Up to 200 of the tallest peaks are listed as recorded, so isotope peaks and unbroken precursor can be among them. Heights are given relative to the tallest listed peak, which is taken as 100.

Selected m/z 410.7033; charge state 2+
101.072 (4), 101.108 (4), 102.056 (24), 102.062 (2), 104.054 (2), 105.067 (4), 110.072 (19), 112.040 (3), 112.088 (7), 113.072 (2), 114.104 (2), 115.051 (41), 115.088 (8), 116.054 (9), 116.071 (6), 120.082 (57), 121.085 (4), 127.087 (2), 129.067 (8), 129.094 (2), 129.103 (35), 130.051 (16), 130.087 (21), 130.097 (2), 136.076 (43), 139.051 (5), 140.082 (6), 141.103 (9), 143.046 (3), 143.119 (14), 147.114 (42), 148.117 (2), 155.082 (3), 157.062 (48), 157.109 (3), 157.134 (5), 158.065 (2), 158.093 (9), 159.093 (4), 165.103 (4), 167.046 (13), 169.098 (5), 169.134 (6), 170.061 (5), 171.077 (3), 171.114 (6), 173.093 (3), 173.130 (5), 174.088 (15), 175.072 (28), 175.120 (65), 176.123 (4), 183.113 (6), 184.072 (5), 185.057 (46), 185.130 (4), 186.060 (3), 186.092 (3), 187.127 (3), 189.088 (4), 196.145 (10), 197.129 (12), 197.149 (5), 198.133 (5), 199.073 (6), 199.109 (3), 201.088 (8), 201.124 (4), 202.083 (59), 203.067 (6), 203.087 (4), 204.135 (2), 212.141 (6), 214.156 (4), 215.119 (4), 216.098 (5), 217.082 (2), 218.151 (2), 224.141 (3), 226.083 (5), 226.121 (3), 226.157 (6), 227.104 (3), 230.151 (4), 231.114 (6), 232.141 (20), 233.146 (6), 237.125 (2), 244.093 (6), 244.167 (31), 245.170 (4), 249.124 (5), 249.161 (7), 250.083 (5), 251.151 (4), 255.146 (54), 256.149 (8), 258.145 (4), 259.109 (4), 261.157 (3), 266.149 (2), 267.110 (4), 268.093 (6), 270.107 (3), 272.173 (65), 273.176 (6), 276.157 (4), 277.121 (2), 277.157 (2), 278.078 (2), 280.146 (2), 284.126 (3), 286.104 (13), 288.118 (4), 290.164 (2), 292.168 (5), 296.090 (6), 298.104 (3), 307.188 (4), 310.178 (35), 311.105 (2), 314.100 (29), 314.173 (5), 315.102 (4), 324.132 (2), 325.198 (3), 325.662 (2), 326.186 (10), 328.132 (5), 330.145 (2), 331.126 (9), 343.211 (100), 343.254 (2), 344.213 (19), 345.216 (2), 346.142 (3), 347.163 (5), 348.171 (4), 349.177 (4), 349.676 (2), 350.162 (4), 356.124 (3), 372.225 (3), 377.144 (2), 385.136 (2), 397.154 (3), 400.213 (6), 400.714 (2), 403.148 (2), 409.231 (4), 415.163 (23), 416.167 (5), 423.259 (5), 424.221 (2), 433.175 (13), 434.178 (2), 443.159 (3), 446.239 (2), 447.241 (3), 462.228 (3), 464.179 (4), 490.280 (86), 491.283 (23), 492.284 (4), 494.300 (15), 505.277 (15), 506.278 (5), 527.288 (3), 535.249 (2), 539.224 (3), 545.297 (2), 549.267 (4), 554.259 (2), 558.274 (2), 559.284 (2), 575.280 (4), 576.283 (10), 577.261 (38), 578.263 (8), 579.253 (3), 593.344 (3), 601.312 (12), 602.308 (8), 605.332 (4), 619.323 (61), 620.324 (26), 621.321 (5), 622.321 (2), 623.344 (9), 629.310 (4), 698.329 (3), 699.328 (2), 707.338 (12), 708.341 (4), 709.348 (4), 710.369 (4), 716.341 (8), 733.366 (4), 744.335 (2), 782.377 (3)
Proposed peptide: SNEFAPR
ID confidence: secure
Modified residues: none; Elemental formula: C35H53N11O12; Precursor error: +5.5 ppm; Intensity explained: 45%; Source protein: Uncharacterized protein (CAALFM_C104600CA, A0A1D8PDC7)
Peak assignments:
- 343.211: y3
- 490.280: y4
- 272.173: y2
- 175.120: y1
- 619.323: y5
- 202.083: b2
- 120.082: immonium F
- 255.146: y2-NH3
- 185.057: b2-NH3
- 314.100: b3-NH3
- 620.324: y5 isotope
- 102.056: immonium E
- 491.283: y4 isotope
- 344.213: y3 isotope
- 174.088: a2
- 601.312: y5-H2O
- 326.186: y3-NH3
- 141.103: internal-AP-CO
- 331.126: b3
- 158.093: y1-NH3
- 256.149: y2-NH3 isotope
- 716.341: y6-NH3
- 112.088: immonium R-NH3
- 273.176: y2 isotope
- 244.093: internal-NE
- 216.098: internal-NE-CO
- 169.098: internal-AP
- 184.072: b2-H2O
- 226.083: internal-NE-H2O
- 249.124: internal-EF-CO
- 121.085: immonium F isotope
- 203.087: b2 isotope
- 492.284: y4 2nd isotope
- 176.123: y1 isotope
- 733.366: y6
- 315.102: b3-NH3 isotope
- 259.109: internal-EF-H2O
- 325.198: y3-H2O
- 157.109: y1-H2O
- 186.060: b2-NH3 isotope
- 345.216: y3 2nd isotope
- 277.121: internal-EF

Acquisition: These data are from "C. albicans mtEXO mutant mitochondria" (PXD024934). The sample is from Candida albicans. Conditions of this sample: material: isolated mitochondria; extract: FASP trypsin digest. Enzyme: trypsin. Peptides were fragmented with HCD and the spectra were recorded on LTQ Orbitrap Elite.